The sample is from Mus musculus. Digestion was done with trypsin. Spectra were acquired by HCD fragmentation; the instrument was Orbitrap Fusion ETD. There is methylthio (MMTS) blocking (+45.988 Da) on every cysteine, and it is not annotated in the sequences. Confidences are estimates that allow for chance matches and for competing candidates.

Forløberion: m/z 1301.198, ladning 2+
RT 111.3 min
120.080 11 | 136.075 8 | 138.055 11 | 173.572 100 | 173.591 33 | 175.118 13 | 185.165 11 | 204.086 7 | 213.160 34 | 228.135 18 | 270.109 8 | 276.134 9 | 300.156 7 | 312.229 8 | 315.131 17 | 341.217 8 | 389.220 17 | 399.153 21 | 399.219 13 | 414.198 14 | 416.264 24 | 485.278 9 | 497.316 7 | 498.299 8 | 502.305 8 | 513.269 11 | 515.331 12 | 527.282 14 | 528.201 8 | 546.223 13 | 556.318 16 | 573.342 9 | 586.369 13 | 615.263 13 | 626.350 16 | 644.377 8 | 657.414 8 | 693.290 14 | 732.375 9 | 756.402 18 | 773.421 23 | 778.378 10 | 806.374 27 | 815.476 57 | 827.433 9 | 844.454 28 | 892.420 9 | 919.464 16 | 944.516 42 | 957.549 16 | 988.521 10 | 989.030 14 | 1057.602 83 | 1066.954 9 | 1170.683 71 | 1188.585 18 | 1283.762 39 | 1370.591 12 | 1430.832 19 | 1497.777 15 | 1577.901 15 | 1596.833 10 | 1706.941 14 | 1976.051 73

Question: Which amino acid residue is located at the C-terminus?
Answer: Arginine, i.e. R.

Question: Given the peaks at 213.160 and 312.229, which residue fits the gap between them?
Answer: The gap is 99.069, which matches valine (V), residue mass 99.068.

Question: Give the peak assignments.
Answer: {"y1": 175.12, "y3": 416.26, "y4": 515.33, "y5": 586.37, "y6": 657.41, "y8": 815.48, "y9": 944.52, "y10": 1057.60, "y11": 1170.68, "y12": 1283.76, "y13": 1430.83, "y14": 1577.90, "y15": 1706.94, "y18": 1976.05, "y18(2+)": 988.52, "b2": 213.16, "b3": 312.23, "b5": 497.32, "b6": 626.35, "y4-NH3": 498.30, "a2": 185.17, "internal-VQ": 228.14, "internal-PGD": 270.11, "internal-LEG": 300.16, "internal-QGE": 315.13, "internal-VLQ": 341.22, "internal-EPGD": 399.15, "internal-VQGE": 414.20, "internal-PGDEF": 546.22, "internal-PGDEFF": 693.29, "imm. F": 120.08, "y18(2+) iso1": 989.03}

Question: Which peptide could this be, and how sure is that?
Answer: IVVQGEPGDEFFIILEGTAAVLQR (99%)

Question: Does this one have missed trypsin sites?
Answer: No, none.

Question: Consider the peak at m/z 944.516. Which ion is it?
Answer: At m/z 944.516: y9, corresponding to the last 9 residues (EGTAAVLQR), charge 1+.

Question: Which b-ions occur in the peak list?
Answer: b2, b3, b5 and b6.